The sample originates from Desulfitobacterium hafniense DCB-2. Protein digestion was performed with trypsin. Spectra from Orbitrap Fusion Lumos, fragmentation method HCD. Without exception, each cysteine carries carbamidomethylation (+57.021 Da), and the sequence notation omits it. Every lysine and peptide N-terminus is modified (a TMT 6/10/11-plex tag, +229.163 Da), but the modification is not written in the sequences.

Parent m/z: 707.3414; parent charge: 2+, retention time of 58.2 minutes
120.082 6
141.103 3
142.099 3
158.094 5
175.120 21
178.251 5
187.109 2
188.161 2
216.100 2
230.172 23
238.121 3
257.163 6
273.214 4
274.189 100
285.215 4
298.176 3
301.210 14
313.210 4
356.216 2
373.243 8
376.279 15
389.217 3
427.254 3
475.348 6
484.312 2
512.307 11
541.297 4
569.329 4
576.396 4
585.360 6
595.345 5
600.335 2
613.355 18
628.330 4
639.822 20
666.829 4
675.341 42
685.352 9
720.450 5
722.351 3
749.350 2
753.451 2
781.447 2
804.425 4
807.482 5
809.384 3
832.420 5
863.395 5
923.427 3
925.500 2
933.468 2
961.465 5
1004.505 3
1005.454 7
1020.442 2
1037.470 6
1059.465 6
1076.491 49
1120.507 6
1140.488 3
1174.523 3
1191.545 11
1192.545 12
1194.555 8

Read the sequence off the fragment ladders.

Precursor record: m/z 707.3414 | charge 2+ | neutral mass 1412.668 Da.

With water plus a proton (19.018) as the starting point, the y ladder from the C-terminus reads:
y1 175.120: +156.102 = R
y2 274.189: +99.069 = V
y3 389.217: +115.028 = D
y? 722.351: +333.134 = a gap that may be F + W, or M(+15.99) + W (this step gives no order)
y? 809.384: +87.033 = S
y? 923.427: +114.043 = N
y? 1037.470: +114.043 = N
Subtracting the last y ion from MH+: 376.21 = M(+15.99) with the terminal +229.16

Take a proton (1.007) as the start and read the b series from the N-terminus:
b? 749.350: +748.343 = an unread stretch
b? 1140.488: +391.138 = an unread stretch
From the last b ion to the whole peptide (MH+, less water): 255.18 = a gap that may be R + V (this step gives no order)

Across the two ladders, b 749.350 to the complement of y 722.351: 57.02 = G
Across the two ladders, b 749.350 to the complement of y 389.217: 276.12 = a gap that may be E + F (this step gives no order)

Sequence with mass gaps: M[Oxidation]NNSG<gap 276.12>DVR.

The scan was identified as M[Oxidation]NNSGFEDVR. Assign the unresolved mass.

Gap 276.12 -> FE (276.111)
The peptide's calculated mass is 1412.656 Da.

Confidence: almost certain, 99%
What each peak is: 120.082 immonium F; 158.094 y1-NH3; 175.120 y1; 230.172 tag ion; 257.163 y2-NH3; 274.189 y2; 389.217 y3; 427.254 b2-CH4SO; 541.297 b3-CH4SO; 628.330 b4-CH4SO; 675.341 parent-CH4SO^2+; 685.352 b5-CH4SO; 722.351 y6; 749.350 b5; 809.384 y7; 832.420 b6-CH4SO; 923.427 y8; 961.465 b7-CH4SO; 1020.442 y9-NH3; 1037.470 y9; 1076.491 b8-CH4SO; 1140.488 b8